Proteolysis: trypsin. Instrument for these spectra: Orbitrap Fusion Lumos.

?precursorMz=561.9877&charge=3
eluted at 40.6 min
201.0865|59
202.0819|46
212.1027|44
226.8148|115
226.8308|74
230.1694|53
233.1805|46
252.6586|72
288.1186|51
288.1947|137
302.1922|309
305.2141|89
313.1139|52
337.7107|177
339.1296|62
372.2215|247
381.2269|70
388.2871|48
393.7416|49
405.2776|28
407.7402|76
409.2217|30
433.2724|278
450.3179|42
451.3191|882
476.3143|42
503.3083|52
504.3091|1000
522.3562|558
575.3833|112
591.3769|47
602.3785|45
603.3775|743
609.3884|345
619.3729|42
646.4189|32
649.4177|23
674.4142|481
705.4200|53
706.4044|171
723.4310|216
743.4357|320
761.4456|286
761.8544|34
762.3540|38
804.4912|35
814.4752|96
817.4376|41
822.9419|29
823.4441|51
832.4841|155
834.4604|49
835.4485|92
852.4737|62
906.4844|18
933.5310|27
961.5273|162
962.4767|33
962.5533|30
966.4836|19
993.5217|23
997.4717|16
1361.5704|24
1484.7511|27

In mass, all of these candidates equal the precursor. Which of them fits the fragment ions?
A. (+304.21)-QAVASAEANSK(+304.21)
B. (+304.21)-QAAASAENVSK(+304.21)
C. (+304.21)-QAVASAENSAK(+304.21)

Which one? C, (+304.21)-QAVASAENSAK(+304.21).

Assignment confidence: high, 99%
Peak annotations: 504.3091: b2, 451.3191: y1, 603.3775: b3, 522.3562: y2, 674.4142: b4, 609.3884: y3, 743.4357: b5-H2O, 761.4456: b5, 433.2724: b1, 723.4310: y4, 706.4044: y4-NH3, 961.5273: b7, 832.4841: b6, 575.3833: a3, 814.4752: b6-H2O, 835.4485: y5-NH3, 305.2141: cleaved tag, 852.4737: y5, 201.0865: int AE, 705.4200: y4-H2O, 288.1186: int SAE, 834.4604: y5-H2O, 591.3769: y3-H2O, 202.0819: int NS, 476.3143: a2, 804.4912: a6, 646.4189: a4, 405.2776: a1, 933.5310: a7, 993.5217: y7-NH3, 906.4844: y6-NH3